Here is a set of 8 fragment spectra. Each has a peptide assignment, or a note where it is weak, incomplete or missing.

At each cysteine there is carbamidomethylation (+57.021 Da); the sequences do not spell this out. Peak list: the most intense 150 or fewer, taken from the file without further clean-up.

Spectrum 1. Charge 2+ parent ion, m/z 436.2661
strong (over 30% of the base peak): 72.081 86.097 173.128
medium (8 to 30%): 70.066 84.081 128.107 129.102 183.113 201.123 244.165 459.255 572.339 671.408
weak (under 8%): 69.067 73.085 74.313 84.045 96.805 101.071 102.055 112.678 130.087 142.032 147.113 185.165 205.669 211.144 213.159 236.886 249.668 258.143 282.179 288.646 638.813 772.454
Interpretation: unidentified

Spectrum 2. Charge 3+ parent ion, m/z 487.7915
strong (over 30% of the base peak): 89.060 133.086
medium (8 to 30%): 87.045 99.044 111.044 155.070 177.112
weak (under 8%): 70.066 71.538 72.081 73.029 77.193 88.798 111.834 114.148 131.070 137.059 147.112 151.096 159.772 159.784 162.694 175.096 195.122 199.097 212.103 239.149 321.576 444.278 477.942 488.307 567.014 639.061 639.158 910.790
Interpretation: unassigned

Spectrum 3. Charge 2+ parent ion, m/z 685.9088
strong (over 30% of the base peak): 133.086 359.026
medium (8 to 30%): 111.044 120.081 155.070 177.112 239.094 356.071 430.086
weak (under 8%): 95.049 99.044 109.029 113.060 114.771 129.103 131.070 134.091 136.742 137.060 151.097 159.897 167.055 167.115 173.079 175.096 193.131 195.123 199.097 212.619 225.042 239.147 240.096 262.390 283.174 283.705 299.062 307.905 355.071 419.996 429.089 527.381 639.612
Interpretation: unidentified

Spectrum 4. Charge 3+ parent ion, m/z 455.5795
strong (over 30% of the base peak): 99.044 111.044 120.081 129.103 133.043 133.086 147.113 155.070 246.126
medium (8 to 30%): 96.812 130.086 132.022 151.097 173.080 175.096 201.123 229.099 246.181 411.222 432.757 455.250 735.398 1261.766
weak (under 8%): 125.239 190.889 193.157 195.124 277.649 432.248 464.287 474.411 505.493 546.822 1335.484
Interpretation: not identified

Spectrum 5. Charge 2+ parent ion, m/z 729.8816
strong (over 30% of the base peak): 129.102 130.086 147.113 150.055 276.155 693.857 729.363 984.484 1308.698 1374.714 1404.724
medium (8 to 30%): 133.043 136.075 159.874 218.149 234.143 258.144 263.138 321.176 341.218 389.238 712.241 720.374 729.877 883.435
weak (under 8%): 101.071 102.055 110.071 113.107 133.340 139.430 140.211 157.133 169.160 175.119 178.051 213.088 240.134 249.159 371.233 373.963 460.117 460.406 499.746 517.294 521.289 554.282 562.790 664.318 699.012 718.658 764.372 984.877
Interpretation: unknown

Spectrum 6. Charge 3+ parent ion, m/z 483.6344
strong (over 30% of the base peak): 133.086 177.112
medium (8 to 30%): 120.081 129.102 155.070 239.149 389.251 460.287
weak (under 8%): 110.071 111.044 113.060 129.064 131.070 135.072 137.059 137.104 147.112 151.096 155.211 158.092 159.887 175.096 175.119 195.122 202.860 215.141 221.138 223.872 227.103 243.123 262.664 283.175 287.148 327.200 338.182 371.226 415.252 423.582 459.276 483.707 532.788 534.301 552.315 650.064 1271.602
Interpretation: unknown

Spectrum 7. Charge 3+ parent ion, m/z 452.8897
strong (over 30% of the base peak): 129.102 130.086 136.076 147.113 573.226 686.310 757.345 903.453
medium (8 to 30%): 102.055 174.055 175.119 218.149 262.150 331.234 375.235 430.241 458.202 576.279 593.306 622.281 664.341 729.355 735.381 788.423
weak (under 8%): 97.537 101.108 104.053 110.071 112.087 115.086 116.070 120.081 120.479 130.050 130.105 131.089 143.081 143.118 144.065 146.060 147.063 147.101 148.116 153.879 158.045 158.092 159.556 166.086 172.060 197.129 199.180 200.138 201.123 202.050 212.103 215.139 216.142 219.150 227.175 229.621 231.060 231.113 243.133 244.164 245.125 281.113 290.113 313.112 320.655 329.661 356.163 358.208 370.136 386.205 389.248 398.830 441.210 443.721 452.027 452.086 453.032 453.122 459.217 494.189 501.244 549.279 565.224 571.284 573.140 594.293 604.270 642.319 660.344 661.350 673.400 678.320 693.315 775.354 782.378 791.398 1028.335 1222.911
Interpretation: unidentified

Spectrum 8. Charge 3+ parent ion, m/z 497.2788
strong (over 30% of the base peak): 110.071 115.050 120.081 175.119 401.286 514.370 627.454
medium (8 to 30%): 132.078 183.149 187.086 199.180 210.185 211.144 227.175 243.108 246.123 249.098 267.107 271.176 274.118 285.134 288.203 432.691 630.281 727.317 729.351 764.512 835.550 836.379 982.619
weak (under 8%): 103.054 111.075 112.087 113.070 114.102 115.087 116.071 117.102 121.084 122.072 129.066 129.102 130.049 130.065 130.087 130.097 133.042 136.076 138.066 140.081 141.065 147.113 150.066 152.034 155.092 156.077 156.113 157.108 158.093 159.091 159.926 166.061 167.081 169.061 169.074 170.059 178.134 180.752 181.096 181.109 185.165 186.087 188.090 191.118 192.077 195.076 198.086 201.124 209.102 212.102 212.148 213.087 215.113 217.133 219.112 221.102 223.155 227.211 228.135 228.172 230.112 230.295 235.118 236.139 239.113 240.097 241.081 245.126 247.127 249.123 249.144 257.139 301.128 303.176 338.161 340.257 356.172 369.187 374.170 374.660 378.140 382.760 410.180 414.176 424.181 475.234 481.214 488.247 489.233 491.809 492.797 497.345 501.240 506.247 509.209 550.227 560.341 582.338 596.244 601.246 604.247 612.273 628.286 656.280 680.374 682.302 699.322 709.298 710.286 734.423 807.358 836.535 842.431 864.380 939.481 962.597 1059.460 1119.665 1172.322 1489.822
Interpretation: unknown

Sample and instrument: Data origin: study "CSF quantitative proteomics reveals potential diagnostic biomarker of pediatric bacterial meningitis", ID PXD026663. The biological material was derived from Homo sapiens. Proteins were subjected to digestion with trypsin. Analysis was carried out on Q Exactive. Charge deconvolution was applied to those fragments whose charge was readable.